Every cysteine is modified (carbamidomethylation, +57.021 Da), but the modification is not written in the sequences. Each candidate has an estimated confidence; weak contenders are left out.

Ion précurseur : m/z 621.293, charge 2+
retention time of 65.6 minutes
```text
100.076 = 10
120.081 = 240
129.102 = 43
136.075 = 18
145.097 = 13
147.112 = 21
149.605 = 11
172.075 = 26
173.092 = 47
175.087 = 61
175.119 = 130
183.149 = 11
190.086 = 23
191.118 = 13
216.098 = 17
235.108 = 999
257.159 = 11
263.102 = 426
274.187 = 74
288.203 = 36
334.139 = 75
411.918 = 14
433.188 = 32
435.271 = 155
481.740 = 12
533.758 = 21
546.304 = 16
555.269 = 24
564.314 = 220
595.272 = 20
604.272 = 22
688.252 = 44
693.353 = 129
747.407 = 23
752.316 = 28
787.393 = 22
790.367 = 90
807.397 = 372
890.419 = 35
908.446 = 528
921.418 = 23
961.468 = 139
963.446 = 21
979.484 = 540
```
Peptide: DFATNEEFLR (99%)
Mods: none | Theoretical neutral mass: 1240.5724 Da | Bond coverage: 8 of 9 | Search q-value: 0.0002 | Source protein: Dynein, axonemal, heavy chain 3, isoform D (Dnah3, Q9VZ77) | Protein positions: 318-327 | Protein's organism: Drosophila melanogaster
Fragment matches: 120.08 [immonium F] | 145.10 [int. AT-28] | 173.09 [int. AT] | 175.12 [y1] | 216.10 [int. TN] | 235.11 [a2] | 263.10 [b2] | 288.20 [y2] | 334.14 [b3] | 435.27 [y3] | 546.30 [y4-18] | 555.27 [y9-17(2+)] | 564.31 [y4] | 693.35 [y5] | 790.37 [y6-17] | 807.40 [y6] | 908.45 [y7] | 961.47 [y8-18] | 979.48 [y8]

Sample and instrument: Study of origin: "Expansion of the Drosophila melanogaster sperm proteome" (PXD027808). The sample originates from Drosophila melanogaster. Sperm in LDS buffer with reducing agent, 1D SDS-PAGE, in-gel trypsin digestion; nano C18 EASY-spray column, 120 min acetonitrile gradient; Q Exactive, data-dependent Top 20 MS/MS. Recorded for this sample: strain: w1118; material: sperm from seminal vesicles; time: 7 days old; medium: cornmeal medium. Protease for the digest: trypsin. The instrument in this experiment was Q Exactive.